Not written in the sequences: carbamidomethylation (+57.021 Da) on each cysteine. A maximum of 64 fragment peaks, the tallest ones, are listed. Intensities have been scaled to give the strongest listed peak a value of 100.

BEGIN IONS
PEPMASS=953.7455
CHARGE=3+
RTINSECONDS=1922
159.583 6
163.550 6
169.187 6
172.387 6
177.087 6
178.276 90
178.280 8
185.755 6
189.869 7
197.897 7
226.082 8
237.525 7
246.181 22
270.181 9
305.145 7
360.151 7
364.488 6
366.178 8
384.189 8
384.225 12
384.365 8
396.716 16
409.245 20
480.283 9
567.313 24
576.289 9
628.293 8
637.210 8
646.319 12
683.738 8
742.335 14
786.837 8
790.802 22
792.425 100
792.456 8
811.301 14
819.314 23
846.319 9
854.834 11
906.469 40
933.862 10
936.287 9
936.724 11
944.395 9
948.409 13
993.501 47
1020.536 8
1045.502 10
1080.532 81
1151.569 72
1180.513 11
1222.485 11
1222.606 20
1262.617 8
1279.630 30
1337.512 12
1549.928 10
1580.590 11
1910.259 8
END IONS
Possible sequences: {"GVLNDENSDDYDNEGAASSNPQSAYVK": "99%"}
Modifications: none; Calculated mass: 2858.2115 Da; Bond coverage: 18 of 26; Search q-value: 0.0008; Protein's organism: Saccharomyces cerevisiae; Measured neutral mass: 2858.215 Da
Fragment ions:
  792.425 y7
  1080.532 y10
  1151.569 y11
  993.501 y9
  906.469 y8
  1279.630 y13
  567.313 y5
  246.181 y2
  1222.606 y12
  409.245 y3
  396.716 y7²⁺
  742.335 b7
  1337.512 b12
  384.225 b4
  646.319 internal PQSAYV
  1222.485 b11
  1580.590 b14
  576.289 y11²⁺
  944.395 b9
  480.283 y4
  270.181 b3
  384.189 internal PQSA
  628.293 b6
  360.151 internal ASSN

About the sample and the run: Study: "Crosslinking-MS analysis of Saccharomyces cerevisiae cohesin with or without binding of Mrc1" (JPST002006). Taxon: Saccharomyces cerevisiae. Conditions of this sample: material: purified proteins (cohesin, Tof1-Csm3, Chl1); treatment: with Mrc1; extract: size exclusion chromatography crosslink enrichment; fraction: SEC fraction 7. The digesting enzyme was trypsin. Note that the instrument was Orbitrap Fusion Lumos.